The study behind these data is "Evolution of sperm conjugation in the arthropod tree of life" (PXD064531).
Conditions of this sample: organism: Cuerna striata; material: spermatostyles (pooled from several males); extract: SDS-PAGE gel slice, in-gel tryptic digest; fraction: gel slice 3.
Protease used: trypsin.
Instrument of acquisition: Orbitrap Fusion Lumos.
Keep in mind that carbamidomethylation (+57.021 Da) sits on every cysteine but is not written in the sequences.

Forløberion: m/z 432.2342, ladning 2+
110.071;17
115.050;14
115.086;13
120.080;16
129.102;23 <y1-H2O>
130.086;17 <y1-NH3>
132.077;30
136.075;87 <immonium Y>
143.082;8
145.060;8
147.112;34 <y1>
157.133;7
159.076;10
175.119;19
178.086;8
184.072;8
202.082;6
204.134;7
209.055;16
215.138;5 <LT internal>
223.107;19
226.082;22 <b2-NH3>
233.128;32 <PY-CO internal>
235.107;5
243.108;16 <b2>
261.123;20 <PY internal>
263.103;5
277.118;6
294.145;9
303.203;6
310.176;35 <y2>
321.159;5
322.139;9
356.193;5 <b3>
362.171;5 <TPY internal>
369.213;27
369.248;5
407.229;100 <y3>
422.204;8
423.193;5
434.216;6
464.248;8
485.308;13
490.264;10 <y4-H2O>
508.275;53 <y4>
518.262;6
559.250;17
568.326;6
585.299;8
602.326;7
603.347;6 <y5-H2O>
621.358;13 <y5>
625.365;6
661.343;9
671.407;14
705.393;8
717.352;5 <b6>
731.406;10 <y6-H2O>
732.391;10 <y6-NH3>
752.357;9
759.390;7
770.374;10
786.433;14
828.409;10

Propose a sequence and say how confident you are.
NQLTPYK [confident, 99%]

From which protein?
Hemocyanin/hexamerin middle domain-containing protein (g.40478, A0A1B6FQ89, Cuerna arida), residues 432 to 438; it is shared, with other genes numbering 1.

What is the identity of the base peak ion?
The ion observed at m/z 407.229 is y3. It represents the last 3 residues (PYK), charge 1+.

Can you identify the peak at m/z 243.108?
The peak at m/z 243.108 comes from b2, that is, the first 2 residues (NQ), charge 1+.